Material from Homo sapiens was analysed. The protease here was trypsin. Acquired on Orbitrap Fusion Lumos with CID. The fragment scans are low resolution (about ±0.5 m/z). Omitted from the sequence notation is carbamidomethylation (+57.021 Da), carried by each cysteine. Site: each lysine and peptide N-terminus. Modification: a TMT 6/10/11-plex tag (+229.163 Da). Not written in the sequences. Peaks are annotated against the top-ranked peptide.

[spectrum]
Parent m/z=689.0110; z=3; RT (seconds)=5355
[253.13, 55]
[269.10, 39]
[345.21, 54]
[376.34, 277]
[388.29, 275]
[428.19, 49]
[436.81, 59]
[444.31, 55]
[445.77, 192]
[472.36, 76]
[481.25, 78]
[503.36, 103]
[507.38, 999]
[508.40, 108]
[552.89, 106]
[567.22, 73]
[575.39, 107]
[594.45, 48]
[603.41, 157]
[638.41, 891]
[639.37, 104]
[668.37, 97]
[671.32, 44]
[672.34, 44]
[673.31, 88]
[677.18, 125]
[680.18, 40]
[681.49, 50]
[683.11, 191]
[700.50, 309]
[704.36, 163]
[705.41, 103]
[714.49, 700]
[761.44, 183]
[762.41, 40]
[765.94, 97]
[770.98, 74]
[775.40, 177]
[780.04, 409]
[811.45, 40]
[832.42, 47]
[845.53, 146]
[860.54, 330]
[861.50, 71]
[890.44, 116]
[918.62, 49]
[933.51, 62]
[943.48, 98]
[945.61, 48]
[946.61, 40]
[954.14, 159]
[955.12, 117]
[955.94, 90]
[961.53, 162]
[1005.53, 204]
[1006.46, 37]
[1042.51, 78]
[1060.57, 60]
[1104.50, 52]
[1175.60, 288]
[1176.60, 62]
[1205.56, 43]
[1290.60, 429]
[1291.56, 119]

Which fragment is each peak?
345.21 [b1+] | 376.34 [y1+] | 388.29 [y4++] | 444.31 [b2+] | 445.77 [y5++] | 472.36 [b7-H2O++] | 481.25 [b7++] | 503.36 [y6++] | 507.38 [y2+] | 508.40 [y2+ isotope] | 552.89 [y7++] | 575.39 [b3+] | 594.45 [y8-H2O++] | 603.41 [y8++] | 638.41 [y3+] | 639.37 [y3+ isotope] | 681.49 [y10++] | 683.11 [parent-H2O+++] | 704.36 [b4+] | 714.49 [b11++] | 761.44 [b5+] | 762.41 [b5+ isotope] | 770.98 [b12-H2O++] | 775.40 [y4+] | 780.04 [b12++] | 811.45 [y12++] | 845.53 [b13++] | 860.54 [b6+] | 861.50 [b6+ isotope] | 890.44 [y5+] | 943.48 [b7-H2O+] | 961.53 [b7+] | 1005.53 [y6+] | 1006.46 [y6+ isotope] | 1042.51 [b8-H2O+] | 1060.57 [b8+] | 1104.50 [y7+] | 1175.60 [b9+] | 1176.60 [b9+ isotope] | 1205.56 [y8+] | 1290.60 [b10+] | 1291.56 [b10+ isotope]

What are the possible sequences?
DVMEGVTVDDHMMK 0.99